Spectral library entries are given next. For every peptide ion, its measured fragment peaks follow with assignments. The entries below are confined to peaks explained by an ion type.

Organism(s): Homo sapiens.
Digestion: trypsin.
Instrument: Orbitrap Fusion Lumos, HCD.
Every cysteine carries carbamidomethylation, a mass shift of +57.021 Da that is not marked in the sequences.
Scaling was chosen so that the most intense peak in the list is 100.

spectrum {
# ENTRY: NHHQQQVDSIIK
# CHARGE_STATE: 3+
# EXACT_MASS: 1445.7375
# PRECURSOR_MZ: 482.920
mz 110.07 intens 100 [Imm-H]
mz 129.10 intens 95 [y1-H2O]
mz 130.09 intens 60 [y1-NH3]
mz 147.11 intens 75 [y1]
mz 252.11 intens 27 [b2]
mz 259.12 intens 7 [b4++]
mz 260.20 intens 23 [y2]
mz 266.12 intens 9 [int. HQ]
mz 284.13 intens 8 [int. VDS-H2O]
mz 298.14 intens 7 [int. DSI-H2O]
mz 302.13 intens 9 [int. VDS]
mz 314.63 intens 7 [b5-NH3++]
mz 316.15 intens 7 [int. DSI]
mz 323.14 intens 17 [b5++]
mz 371.16 intens 17 [b3-H2O]
mz 378.66 intens 8 [b6-NH3++]
mz 387.17 intens 15 [b6++]
mz 389.17 intens 17 [b3]
mz 436.71 intens 9 [b7++]
mz 460.31 intens 8 [y4]
mz 494.22 intens 12 [b8++]
mz 517.22 intens 12 [b4]
mz 529.24 intens 9 [b9-NH3++]
mz 575.34 intens 17 [y5]
mz 645.29 intens 8 [b5]
mz 674.42 intens 13 [y6]
mz 1056.47 intens 6 [b9-H2O]
}
Posterior probability: 99%

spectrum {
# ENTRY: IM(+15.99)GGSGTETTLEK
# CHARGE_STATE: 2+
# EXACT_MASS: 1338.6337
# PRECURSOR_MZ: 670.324
mz 129.10 intens 69 [y1-H2O]
mz 130.09 intens 26 [y1-NH3]
mz 147.11 intens 50 [y1]
mz 197.13 intens 25 [b2-CH4SO]
mz 258.14 intens 26 [y2-H2O]
mz 261.13 intens 20 [b2]
mz 276.16 intens 20 [y2]
mz 290.15 intens 15 [a3]
mz 389.24 intens 16 [y3]
mz 490.29 intens 15 [y4]
mz 591.34 intens 28 [y5]
mz 638.32 intens 18 [precursor-CH4SO++]
mz 661.33 intens 19 [precursor-H2O++]
mz 720.38 intens 12 [y6]
mz 821.41 intens 17 [y7]
mz 878.44 intens 28 [y8]
mz 965.48 intens 23 [y9]
mz 1022.50 intens 24 [y10]
mz 1061.51 intens 11 [y11-H2O]
mz 1079.52 intens 100 [y11]
mz 1162.56 intens 12 [y12-CH4SO]
mz 1226.55 intens 10 [y12]
}
Posterior probability: 99%

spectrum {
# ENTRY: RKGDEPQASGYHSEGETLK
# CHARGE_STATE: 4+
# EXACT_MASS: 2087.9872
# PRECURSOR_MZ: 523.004
mz 110.07 intens 55 [Imm-H]
mz 129.10 intens 100 [y1-H2O]
mz 130.09 intens 29 [y1-NH3]
mz 136.08 intens 25 [Imm-Y]
mz 147.11 intens 34 [y1]
mz 260.20 intens 4 [y2]
mz 450.73 intens 7 [y8++]
mz 457.25 intens 21 [b4]
mz 547.31 intens 5 [y5]
mz 568.29 intens 5 [b5-H2O]
mz 586.29 intens 18 [b5]
mz 595.27 intens 5 [b11++]
mz 604.28 intens 7 [y11++]
mz 631.28 intens 5 [y12-NH3++]
mz 639.80 intens 6 [y12++]
mz 695.32 intens 9 [y13-NH3++]
mz 763.39 intens 16 [y7]
mz 900.45 intens 6 [y8]
}
Posterior probability: 99%

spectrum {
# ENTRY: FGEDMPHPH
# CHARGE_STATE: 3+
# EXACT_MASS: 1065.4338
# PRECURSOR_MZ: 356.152
mz 110.07 intens 16 [Imm-H]
mz 120.08 intens 100 [Imm-F]
mz 156.08 intens 7 [y1]
mz 177.10 intens 2 [a2]
mz 235.12 intens 18 [y2-H2O]
mz 244.13 intens 2 [y4++]
mz 253.13 intens 25 [y2]
mz 284.09 intens 2 [int. GED-H2O]
mz 302.10 intens 10 [int. GED]
mz 372.18 intens 2 [y3-H2O]
mz 390.19 intens 2 [y3]
mz 481.19 intens 2 [int. DMPH]
mz 487.24 intens 7 [y4]
mz 618.28 intens 2 [y5]
mz 733.31 intens 4 [y6]
}
Posterior probability: 99%

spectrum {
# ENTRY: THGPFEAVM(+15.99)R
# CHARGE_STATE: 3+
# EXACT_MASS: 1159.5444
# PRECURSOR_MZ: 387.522
mz 110.07 intens 31 [Imm-H]
mz 112.09 intens 11 [Imm-R-NH3]
mz 120.08 intens 100 [Imm-F]
mz 158.09 intens 18 [y1-NH3]
mz 175.12 intens 100 [y1]
mz 239.11 intens 30 [b2]
mz 258.16 intens 23 [y2-CH4SO]
mz 296.14 intens 15 [b3]
mz 322.15 intens 20 [y2]
mz 357.23 intens 33 [y3-CH4SO]
mz 421.22 intens 20 [y3]
mz 428.26 intens 47 [y4-CH4SO]
mz 492.26 intens 22 [y4]
mz 540.25 intens 15 [b5]
mz 557.30 intens 13 [y5-CH4SO]
}
Posterior probability: 99%